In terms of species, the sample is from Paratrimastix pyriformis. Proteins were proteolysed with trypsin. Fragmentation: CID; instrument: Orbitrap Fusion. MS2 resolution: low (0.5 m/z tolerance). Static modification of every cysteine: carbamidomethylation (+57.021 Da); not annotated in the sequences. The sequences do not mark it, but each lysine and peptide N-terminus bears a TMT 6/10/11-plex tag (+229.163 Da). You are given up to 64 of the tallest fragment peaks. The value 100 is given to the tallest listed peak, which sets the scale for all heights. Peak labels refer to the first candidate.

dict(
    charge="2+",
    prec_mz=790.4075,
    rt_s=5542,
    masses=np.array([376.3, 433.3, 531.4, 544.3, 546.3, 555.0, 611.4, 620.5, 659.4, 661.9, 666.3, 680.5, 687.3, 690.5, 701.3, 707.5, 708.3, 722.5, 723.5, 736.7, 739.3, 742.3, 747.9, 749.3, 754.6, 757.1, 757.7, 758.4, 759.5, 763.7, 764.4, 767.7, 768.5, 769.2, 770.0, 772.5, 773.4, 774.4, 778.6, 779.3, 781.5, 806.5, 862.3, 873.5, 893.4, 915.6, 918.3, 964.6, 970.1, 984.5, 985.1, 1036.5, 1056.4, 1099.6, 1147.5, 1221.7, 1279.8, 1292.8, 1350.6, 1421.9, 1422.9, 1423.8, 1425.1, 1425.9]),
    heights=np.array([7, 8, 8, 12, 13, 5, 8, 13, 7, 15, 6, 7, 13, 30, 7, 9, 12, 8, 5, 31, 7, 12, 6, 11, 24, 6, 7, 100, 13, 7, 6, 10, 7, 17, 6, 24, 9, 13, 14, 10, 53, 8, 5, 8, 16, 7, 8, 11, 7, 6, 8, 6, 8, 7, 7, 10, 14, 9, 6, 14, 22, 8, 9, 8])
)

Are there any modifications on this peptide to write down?
None to report.

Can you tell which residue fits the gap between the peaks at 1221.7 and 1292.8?
Observed difference: 71.1. Matching residue: alanine (A). Residue mass: 71.0.

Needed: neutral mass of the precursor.
1578.800 Da [(m/z − 1.00728) × 2].

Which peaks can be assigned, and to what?
mz,ion
781.5,p-H2O²⁺
690.5,b4-NH3
893.4,b5
1279.8,y10
687.3,y6
544.3,b3
964.6,b6
1221.7,b8
1292.8,b9
707.5,b4
873.5,y7
1036.5,y8

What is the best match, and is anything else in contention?
AENYWAQEALR
Reliability: 99%